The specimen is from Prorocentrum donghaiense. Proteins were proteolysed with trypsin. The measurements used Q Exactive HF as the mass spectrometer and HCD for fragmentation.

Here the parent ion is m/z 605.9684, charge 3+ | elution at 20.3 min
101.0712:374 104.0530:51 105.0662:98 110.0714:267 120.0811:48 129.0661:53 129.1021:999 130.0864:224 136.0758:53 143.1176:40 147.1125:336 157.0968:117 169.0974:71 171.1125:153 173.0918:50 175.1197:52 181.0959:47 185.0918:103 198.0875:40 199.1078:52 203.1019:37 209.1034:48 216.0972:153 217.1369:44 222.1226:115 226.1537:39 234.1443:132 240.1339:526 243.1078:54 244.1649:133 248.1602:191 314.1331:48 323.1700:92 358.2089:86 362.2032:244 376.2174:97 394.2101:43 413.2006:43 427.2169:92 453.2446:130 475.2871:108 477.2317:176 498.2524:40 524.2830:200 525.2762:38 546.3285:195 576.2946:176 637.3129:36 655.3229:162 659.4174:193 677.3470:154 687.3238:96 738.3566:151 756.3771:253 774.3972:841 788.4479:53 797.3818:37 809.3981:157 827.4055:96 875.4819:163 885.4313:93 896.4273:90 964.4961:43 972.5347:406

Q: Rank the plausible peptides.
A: TTIHAMTASQPTVDGASK
ID confidence: 99%
Next best: -

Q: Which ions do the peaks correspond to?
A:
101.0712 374 imm Q
104.0530 51 imm M
105.0662 98 ?
110.0714 267 imm H
120.0811 48 ?
129.0661 53 int(GA)
129.1021 999 y1-H2O+
130.0864 224 y1-NH3+
136.0758 53 ?
143.1176 40 ?
147.1125 336 y1+
157.0968 117 ?
169.0974 71 ?
171.1125 153 int(PT-CO)
173.0918 50 y4-NH3++
175.1197 52 ?
181.0959 47 int(PT-H2O)
185.0918 103 b2-H2O+
198.0875 40 int(SQ-H2O)
199.1078 52 int(PT)
203.1019 37 b2+
209.1034 48 int(HA)
216.0972 153 int(SQ)
217.1369 44 ?
222.1226 115 ?
226.1537 39 ?
234.1443 132 y2+
240.1339 526 ?
243.1078 54 ?
244.1649 133 ?
248.1602 191 ?
314.1331 48 ?
323.1700 92 ?
358.2089 86 ?
362.2032 244 y4+
376.2174 97 ?
394.2101 43 ?
413.2006 43 int(PTVD)
427.2169 92 ?
453.2446 130 b4+
475.2871 108 ?
477.2317 176 y5+
498.2524 40 ?
524.2830 200 b5+
525.2762 38 ?
546.3285 195 ?
576.2946 176 y6+
637.3129 36 b6-H2O+
655.3229 162 b6+
659.4174 193 ?
677.3470 154 y7+
687.3238 96 ?
738.3566 151 b7-H2O+
756.3771 253 b7+
774.3972 841 y8+
788.4479 53 ?
797.3818 37 ?
809.3981 157 b8-H2O+
827.4055 96 b8+
875.4819 163 ?
885.4313 93 y9-NH3+
896.4273 90 b9-H2O+
964.4961 43 ?
972.5347 406 ?

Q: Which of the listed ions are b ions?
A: b2, b4, b5, b6, b7 and b8.